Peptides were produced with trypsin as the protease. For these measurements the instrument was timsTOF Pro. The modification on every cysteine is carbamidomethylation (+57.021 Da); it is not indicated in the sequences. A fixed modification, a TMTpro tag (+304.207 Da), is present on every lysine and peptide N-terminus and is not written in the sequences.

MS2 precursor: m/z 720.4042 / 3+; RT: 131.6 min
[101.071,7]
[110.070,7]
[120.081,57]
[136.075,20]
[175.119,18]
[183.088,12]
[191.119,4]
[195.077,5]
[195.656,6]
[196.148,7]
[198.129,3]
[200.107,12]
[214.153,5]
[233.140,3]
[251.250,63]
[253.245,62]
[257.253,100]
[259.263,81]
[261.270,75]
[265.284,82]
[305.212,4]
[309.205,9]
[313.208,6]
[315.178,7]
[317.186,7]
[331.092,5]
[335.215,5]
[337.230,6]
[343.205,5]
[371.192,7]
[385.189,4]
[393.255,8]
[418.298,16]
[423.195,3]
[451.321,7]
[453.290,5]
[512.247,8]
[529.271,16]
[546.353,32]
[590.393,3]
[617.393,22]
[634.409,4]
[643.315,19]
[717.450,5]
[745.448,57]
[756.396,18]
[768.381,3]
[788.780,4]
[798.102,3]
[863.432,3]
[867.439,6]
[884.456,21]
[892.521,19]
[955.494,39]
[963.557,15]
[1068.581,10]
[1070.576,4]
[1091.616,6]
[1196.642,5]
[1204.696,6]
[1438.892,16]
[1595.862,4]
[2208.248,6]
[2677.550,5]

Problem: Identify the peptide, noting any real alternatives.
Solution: IQAQFAQLAQLNPQER (99%)

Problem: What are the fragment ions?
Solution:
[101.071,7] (imm Q)
[110.070,7] (?)
[120.081,57] (imm F)
[136.075,20] (?)
[175.119,18] (y(1))
[183.088,12] (?)
[191.119,4] (?)
[195.077,5] (?)
[195.656,6] (?)
[196.148,7] (?)
[198.129,3] (?)
[200.107,12] (?)
[214.153,5] (?)
[233.140,3] (?)
[251.250,63] (?)
[253.245,62] (?)
[257.253,100] (?)
[259.263,81] (?)
[261.270,75] (?)
[265.284,82] (?)
[305.212,4] (intact tag)
[309.205,9] (?)
[313.208,6] (?)
[315.178,7] (?)
[317.186,7] (?)
[331.092,5] (?)
[335.215,5] (?)
[337.230,6] (?)
[343.205,5] (?)
[371.192,7] (?)
[385.189,4] (?)
[393.255,8] (?)
[418.298,16] (b(1))
[423.195,3] (?)
[451.321,7] (?)
[453.290,5] (?)
[512.247,8] (y(4)-NH3)
[529.271,16] (y(4))
[546.353,32] (b(2))
[590.393,3] (?)
[617.393,22] (b(3))
[634.409,4] (?)
[643.315,19] (y(5))
[717.450,5] (?)
[745.448,57] (b(4))
[756.396,18] (y(6))
[768.381,3] (?)
[788.780,4] (?)
[798.102,3] (?)
[863.432,3] (?)
[867.439,6] (y(7)-NH3)
[884.456,21] (y(7))
[892.521,19] (b(5))
[955.494,39] (y(8))
[963.557,15] (b(6))
[1068.581,10] (y(9))
[1070.576,4] (?)
[1091.616,6] (b(7))
[1196.642,5] (y(10))
[1204.696,6] (b(8))
[1438.892,16] (?)
[1595.862,4] (?)
[2208.248,6] (?)
[2677.550,5] (?)

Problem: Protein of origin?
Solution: Signal transducer and activator of transcription (LOC100755571, G3HLW8), residues 182 to 197 (other genes whose proteins hold it: 1).